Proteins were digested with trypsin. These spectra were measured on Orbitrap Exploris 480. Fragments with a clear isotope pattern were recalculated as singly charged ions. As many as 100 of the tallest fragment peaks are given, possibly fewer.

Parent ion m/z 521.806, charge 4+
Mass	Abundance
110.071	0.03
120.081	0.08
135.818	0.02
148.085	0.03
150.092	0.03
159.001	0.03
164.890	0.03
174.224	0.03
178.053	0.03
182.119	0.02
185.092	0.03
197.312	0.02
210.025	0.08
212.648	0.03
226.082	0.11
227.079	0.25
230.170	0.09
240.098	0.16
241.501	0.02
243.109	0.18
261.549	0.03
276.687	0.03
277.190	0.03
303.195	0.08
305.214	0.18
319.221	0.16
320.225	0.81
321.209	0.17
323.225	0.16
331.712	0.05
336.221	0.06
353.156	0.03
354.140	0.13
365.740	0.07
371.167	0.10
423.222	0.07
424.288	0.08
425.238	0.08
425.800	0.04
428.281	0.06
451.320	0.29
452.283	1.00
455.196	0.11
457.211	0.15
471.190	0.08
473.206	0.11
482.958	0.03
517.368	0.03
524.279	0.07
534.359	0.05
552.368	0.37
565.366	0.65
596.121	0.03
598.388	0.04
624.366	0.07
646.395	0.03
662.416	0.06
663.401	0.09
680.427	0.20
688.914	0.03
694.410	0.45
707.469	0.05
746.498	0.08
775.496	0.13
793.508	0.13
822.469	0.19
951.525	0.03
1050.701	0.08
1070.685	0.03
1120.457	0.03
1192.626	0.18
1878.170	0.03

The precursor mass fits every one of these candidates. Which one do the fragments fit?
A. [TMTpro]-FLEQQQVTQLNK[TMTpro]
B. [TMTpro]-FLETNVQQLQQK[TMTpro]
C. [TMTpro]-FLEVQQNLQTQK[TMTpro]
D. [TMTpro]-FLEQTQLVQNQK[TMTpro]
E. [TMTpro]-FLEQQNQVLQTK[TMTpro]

Answer: E
Matching b and y ions: 5 for A, 4 for B, 5 for C, 5 for D and 10 for E.

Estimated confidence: 99%
Labelled peaks:
mz,ion
451.320,y1
552.368,y2
276.687,y2^2+
680.427,y3
793.508,y4
452.283,b1
565.366,b2
694.410,b3
822.469,b4
1192.626,b7
534.359,y2-H2O
662.416,y3-H2O
663.401,y3-NH3
331.712,y3-H2O^2+
775.496,y4-H2O
424.288,a1
243.109,internal-QN
371.167,internal-QQN
120.081,imm F
305.214,intact tag